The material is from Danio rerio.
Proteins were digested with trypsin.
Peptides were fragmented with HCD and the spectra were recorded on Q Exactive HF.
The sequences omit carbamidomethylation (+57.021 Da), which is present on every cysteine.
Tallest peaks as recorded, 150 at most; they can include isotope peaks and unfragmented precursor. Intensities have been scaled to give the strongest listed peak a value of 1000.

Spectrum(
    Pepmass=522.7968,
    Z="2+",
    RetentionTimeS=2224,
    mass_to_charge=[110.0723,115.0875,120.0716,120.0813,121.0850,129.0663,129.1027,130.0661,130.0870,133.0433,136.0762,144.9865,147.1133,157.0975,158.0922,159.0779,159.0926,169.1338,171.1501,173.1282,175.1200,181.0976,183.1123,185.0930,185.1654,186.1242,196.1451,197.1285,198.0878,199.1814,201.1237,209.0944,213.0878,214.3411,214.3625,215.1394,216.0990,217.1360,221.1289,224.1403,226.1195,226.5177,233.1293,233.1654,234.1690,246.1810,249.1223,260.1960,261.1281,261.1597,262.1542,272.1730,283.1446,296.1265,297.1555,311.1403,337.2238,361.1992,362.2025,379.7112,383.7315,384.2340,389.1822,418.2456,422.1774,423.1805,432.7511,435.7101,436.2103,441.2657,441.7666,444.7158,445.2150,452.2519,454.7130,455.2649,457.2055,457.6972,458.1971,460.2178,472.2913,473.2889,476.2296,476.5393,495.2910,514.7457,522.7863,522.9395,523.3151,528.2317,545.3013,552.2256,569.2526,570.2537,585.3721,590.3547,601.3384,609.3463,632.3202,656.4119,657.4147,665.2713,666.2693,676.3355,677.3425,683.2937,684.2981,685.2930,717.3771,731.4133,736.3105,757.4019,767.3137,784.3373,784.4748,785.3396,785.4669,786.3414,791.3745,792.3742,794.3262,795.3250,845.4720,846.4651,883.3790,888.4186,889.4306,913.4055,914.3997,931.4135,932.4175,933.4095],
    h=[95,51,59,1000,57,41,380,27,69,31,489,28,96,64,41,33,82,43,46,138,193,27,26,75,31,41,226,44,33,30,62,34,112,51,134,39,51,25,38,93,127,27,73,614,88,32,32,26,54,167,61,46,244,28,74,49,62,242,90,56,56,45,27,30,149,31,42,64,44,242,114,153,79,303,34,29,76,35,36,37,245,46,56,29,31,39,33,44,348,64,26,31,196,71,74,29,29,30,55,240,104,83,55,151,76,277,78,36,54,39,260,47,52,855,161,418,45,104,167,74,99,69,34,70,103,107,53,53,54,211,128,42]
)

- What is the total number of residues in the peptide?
  The peptide has 9 residues.

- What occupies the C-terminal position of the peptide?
  Arginine, i.e. R.

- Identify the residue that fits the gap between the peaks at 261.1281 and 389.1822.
  The gap amounts to 128.0541; the matching residue is glutamine (Q) at residue mass 128.0586.

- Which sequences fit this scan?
  YPQAIPSIR (0.99)

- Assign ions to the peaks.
  136.0762 is imm(Y), 158.0922 is y1-17, 175.1200 is y1, 233.1293 is a2, 261.1281 is b2, 383.7315 is y7-18^2, 384.2340 is y7-18^2 isotope, 389.1822 is b3, 432.7511 is y8-17^2, 441.2657 is y8^2, 441.7666 is y8^2 isotope, 455.2649 is y4-17, 460.2178 is b4, 472.2913 is y4, 585.3721 is y5, 656.4119 is y6, 657.4147 is y6 isotope, 757.4019 is b7, 784.4748 is y7

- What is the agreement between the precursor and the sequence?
  We calculate m/z 522.7955, so the error is +2.6 ppm.

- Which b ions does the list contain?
  b2, b3, b4 and b7.